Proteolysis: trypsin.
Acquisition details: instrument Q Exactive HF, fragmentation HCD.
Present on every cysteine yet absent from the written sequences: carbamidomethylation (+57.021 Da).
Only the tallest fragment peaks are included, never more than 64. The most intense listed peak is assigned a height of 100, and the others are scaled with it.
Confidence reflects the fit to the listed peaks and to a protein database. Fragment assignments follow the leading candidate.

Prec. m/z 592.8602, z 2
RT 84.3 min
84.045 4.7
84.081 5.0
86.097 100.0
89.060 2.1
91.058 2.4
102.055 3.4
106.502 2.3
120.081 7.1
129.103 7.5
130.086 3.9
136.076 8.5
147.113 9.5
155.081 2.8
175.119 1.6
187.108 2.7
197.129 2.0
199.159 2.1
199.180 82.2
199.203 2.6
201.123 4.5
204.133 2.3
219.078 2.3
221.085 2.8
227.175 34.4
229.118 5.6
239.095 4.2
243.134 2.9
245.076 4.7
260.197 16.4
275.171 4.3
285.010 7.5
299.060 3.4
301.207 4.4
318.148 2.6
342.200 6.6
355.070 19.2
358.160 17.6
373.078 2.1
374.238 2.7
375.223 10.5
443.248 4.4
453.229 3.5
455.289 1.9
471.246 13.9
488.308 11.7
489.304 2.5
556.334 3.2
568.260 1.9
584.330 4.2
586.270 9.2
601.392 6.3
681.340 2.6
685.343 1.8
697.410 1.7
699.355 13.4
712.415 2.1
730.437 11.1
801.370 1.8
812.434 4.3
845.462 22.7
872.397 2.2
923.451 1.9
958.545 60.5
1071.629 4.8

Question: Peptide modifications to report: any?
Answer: Negative.

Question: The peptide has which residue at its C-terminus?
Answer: The residue is lysine (K).

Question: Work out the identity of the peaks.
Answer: 147.113 = y1 +K, 260.197 = y2 +I, 375.223 = y3 +D, 488.308 = y4 +L, 601.392 = y5 +I, 730.437 = y6 +E, 845.462 = y7 +D, 958.545 = y8 +L, 1071.629 = y9 +I, 227.175 = b2 +LI, 455.289 = b4 +LD, 584.330 = b5 +E, 697.410 = b6 +I, 129.103 = y1-H2O, 130.086 = y1-NH3, 199.180 = a2, 556.334 = a5, 201.123 = internal LD-CO, 229.118 = internal LD, 243.134 = internal EI, 245.076 = internal DE, 342.200 = internal ILD, 358.160 = internal LDE, 471.246 = internal ILDE, 84.045 = imm E-H2O, 84.081 = imm K-NH3, 86.097 = imm L/I, 102.055 = imm E

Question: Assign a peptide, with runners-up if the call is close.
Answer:
1) LILDEILDIK (prob. 0.99)

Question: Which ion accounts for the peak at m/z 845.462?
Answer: m/z 845.462 is assigned as y7, that is, the last 7 residues (DEILDIK), charge 1+.

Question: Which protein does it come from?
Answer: Uncharacterized protein (PBR_1993, D8DWG0), residues 332 to 341.